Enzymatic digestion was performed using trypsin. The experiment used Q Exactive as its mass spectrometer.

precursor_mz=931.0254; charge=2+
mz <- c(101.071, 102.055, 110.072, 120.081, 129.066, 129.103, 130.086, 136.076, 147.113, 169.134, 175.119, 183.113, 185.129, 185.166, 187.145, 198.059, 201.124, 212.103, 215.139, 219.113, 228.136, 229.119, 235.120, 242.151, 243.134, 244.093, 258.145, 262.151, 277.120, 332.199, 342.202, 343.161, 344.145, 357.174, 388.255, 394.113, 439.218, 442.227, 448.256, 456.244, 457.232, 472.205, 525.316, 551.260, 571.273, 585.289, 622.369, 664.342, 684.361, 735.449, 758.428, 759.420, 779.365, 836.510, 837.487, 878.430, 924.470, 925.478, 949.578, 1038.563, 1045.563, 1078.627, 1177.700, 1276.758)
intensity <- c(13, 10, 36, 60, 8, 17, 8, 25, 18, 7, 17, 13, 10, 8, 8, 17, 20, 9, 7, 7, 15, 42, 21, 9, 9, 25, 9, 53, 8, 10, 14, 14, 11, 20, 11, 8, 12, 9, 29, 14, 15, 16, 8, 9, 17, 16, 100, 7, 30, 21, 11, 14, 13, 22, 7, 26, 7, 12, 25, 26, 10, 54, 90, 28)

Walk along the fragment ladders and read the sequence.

Precursor m/z 931.0254, charge 2+, neutral mass 1860.036 Da.

y-ion ladder, read starting at the C-terminus, from H2O plus a proton (19.018):
y1 147.113: +128.095 = K
y3 388.255: +241.142 = a gap consistent with L/I + Q
y4 525.316: +137.061 = H
y5 622.369: +97.053 = P
y6 735.449: +113.080 = L/I
y7 836.510: +101.061 = T
y8 949.578: +113.068 = L/I
y9 1078.627: +129.049 = E
y10 1177.700: +99.073 = V
y11 1276.758: +99.058 = V
Last y ion to MH+: 584.29 = a gap, not read here

b ions: N-terminus first, starting mass one proton (1.007):
b2 229.119: +228.112 = a gap consistent with D + L/I, or E + V, or M + P
b3 342.202: +113.083 = L/I
b4 457.232: +115.030 = D
b5 585.289: +128.057 = Q
b6 684.361: +99.072 = V

Sequence with mass gaps: {228.112}LDQVVELTLPH{241.142}K. L = Leu or Ile.

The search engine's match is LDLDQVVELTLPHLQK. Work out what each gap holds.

228.112 = LD (calculated 228.111)
241.142 = LQ (calculated 241.143)
The whole peptide comes to 1860.036 Da, against 1860.036 measured.

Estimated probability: 0.99
Ions assigned: 147.113 (y1) | 388.255 (y3) | 525.316 (y4) | 622.369 (y5) | 735.449 (y6) | 836.510 (y7) | 949.578 (y8) | 1078.627 (y9) | 1177.700 (y10) | 1276.758 (y11) | 229.119 (b2) | 342.202 (b3) | 457.232 (b4) | 585.289 (b5) | 684.361 (b6) | 129.103 (y1-H2O) | 130.086 (y1-NH3) | 258.145 (y2-NH3) | 439.218 (b4-H2O) | 201.124 (a2) | 187.145 (internal LT-CO) | 215.139 (internal LT) | 228.136 (internal QV) | 235.120 (internal PH) | 242.151 (internal LQ) | 243.134 (internal EL) | 244.093 (internal DQ) | 343.161 (internal DQV) | 344.145 (internal DLD) | 357.174 (internal LDQ) | 442.227 (internal DQVV) | 456.244 (internal LDQV) | 472.205 (internal DLDQ) | 101.071 (Q immonium) | 102.055 (E immonium) | 110.072 (H immonium)